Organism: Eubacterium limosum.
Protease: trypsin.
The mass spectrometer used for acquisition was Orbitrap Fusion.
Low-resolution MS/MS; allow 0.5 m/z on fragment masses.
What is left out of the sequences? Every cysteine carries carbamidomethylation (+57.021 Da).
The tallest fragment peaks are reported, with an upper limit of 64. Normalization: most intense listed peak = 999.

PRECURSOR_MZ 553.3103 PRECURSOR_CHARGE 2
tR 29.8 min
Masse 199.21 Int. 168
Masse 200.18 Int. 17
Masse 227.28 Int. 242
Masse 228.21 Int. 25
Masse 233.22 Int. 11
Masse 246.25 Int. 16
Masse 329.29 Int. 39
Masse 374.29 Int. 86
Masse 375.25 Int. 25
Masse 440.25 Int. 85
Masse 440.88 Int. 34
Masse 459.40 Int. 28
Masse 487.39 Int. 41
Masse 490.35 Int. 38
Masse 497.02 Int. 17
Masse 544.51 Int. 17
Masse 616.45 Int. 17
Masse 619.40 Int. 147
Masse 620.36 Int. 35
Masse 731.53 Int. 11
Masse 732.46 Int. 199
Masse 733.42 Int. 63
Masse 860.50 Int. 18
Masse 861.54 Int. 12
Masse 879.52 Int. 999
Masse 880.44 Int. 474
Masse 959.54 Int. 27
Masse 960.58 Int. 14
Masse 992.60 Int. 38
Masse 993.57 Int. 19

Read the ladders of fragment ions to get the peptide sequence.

The neutral mass of the precursor (m/z 553.3103, 2+) is 1104.606 Da.

y series from the C-terminal end, starting value H2O + H+ (19.018):
y2 246.25: +227.23 = possibly A + R, or K/Q + V, or L/I + N (order not shown)
y3 375.25: +129.00 = E
y4 490.35: +115.10 = D
y5 619.40: +129.05 = E
y6 732.46: +113.06 = L/I
y7 879.52: +147.06 = F
y8 992.60: +113.08 = L/I
The last y ion falls 113.01 short of MH+, which corresponds to L/I

Reading the b ions from the N-terminus, with a proton (1.007) as the start:
b2 227.28: +226.27 = possibly E + P, or L/I + L/I (order not shown)
b3 374.29: +147.01 = F
b4 487.39: +113.10 = L/I
b5 616.45: +129.06 = E
b6 731.53: +115.08 = D
b7 860.50: +128.97 = E
b8 959.54: +99.04 = V
The gap from the last b ion to the whole peptide (MH+, less water) is 128.06, which corresponds to K/Q

The peptide comes out as ILFIEDEVK, calculated mass 1104.607 Da. The ladders do not distinguish L from I or K from Q.

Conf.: 99%
Fragment ions: 879.52 y7, 880.44 y7 13C, 227.28 b2, 732.46 y6, 199.21 a2, 619.40 y5, 374.29 b3, 440.25 y7^2, 733.42 y6 13C, 487.39 b4, 490.35 y4, 992.60 y8, 620.36 y5 13C, 459.40 a4, 959.54 b8, 375.25 y3, 993.57 y8 13C, 860.50 b7, 616.45 b5, 246.25 y2, 960.58 b8 13C, 731.53 b6